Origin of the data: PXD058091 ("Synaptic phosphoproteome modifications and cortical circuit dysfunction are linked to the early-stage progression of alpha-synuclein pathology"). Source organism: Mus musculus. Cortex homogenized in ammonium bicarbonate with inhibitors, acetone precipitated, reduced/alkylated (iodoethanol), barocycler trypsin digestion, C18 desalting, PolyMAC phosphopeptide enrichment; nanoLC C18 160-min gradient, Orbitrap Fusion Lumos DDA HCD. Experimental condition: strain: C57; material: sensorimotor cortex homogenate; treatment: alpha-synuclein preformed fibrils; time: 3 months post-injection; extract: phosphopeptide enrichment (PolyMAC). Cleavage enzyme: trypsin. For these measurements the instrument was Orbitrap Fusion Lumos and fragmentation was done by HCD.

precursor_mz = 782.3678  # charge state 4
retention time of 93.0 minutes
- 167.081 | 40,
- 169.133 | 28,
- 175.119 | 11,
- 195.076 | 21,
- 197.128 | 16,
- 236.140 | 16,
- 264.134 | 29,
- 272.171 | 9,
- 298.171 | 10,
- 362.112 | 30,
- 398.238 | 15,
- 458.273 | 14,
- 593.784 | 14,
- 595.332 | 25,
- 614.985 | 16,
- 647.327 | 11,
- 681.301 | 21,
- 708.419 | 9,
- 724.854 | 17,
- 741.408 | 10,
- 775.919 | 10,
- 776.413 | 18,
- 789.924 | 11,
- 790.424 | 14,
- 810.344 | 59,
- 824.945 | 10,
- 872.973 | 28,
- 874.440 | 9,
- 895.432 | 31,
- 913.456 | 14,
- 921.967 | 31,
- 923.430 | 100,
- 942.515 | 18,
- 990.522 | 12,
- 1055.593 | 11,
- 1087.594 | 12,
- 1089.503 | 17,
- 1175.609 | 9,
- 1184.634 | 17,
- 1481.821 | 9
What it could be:
1) FRDFDELPS(+79.97)PPPS(+79.97)PTVEISFLHSVPR (confidence 99%)
Mods: phosphorylation on S9 and phosphorylation on S13
Formula: C137H206N34O46P2
Precursor mass error: +3.8 ppm
Bond coverage: 14 of 25
Protein: G-protein coupled receptor 165 (Gpr165, Q3V3A3)
Species: Mus musculus
Observed mass: 3125.442 Da
Stretches of unproven order: F1-D5, P8-S9, P11-S13, P14-V16, S19-F20, S23-V24
Annotated peaks:
ion	m/z
int VP-CO	169.133
y1	175.119
int VP	197.128
y2	272.171
y5++	298.171
int PS(+79.97)P	362.112
y4	458.273
b10-H3PO4++	593.784
y5	595.332
y16+++	614.985
y17+++	647.327
b5	681.301
y6	708.419
y13++	741.408
y14-H3PO4++	775.919
b6	810.344
y16-H3PO4++	872.973
a7	895.432
y16-NH3++	913.456
y16++	921.967
b7	923.430
y8	942.515
y9	1055.593
b9-H3PO4	1089.503
y10	1184.634
y13	1481.821